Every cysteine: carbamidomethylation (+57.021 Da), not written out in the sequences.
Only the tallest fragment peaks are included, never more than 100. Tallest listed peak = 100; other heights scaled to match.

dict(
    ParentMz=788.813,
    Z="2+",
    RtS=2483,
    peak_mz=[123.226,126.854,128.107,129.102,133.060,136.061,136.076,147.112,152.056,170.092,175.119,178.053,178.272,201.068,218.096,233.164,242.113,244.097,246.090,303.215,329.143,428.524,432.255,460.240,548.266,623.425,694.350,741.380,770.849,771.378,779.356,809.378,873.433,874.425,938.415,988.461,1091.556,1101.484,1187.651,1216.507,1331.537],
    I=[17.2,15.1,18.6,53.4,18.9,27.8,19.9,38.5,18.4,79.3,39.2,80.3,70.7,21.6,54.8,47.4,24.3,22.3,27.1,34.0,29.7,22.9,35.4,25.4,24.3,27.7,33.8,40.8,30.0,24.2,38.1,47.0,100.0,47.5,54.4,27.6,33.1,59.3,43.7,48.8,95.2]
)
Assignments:
- 175.119: y1 +R
- 303.215: y2 +K
- 432.255: y3 +E
- 694.350: y5 +FD
- 809.378: y6 +D
- 938.415: y7 +E
- 1101.484: y8 +Y
- 1216.507: y9 +D
- 1331.537: y10 +D
- 246.090: b2 +NM
- 218.096: a2
- 136.076: imm(Y)
First choice: NMDDYEDFDEKR
Confidence: 99%
Alternative assignments: n/a
Modified residues: none | Chemical formula: C65H93N17O27S | Monoisotopic mass: 1575.6148 Da | Protein match: G-protein coupled receptor-associated protein LMBRD2 (Lmbrd2, Q8C561)

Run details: Taxonomy: Mus musculus. Cleaved with trypsin. Spectra were acquired by HCD fragmentation; the instrument was Orbitrap Fusion Lumos.